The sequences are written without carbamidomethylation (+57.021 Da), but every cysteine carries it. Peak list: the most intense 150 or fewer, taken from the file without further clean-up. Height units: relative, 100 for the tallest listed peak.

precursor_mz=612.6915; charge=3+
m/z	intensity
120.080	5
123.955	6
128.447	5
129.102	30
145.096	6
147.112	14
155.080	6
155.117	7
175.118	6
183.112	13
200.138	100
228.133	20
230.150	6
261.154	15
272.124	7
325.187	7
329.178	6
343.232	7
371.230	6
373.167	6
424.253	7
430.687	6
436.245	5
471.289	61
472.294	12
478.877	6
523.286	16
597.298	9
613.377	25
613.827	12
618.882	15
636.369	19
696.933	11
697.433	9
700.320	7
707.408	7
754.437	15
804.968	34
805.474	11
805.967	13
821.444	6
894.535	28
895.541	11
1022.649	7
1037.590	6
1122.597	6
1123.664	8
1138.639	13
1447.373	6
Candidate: NLTDGVLTKPNVIPLNK, probability 99%
Modifications: none
Theoretical neutral mass: 1835.0516 Da
Matched intensity: 67%
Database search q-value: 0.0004
Source protein: UBA domain-containing protein (CELE_T24B8.7, G5EG81)
Residues: 1338-1354
Protein's organism: Caenorhabditis elegans
Order taken from the database: N1-L2, G5-V6, P10-I13, P14-L15
Annotation:
200.138,a2
471.289,y4
804.968,y15^2+
129.102,y1-H2O
894.535,y8
228.133,b2
754.437,y14^2+
618.882,y11^2+
261.154,y2
147.112,y1
472.294,y4 isotope
696.933,y13^2+
805.474,y15^2+ isotope
895.541,y8 isotope
697.433,y13^2+ isotope
1123.664,y10
272.124,internal-DGV
343.232,internal-LTK
325.187,internal-PLN
424.253,internal-PNVI
1022.649,y9
373.167,internal-TDGV
230.150,internal-TK
329.178,b3

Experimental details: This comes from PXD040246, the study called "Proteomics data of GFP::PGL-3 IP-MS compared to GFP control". The sample under study is from Caenorhabditis elegans. The peptides come from proteins digested with trypsin. The instrument was Orbitrap Exploris 480, and the fragmentation method was HCD.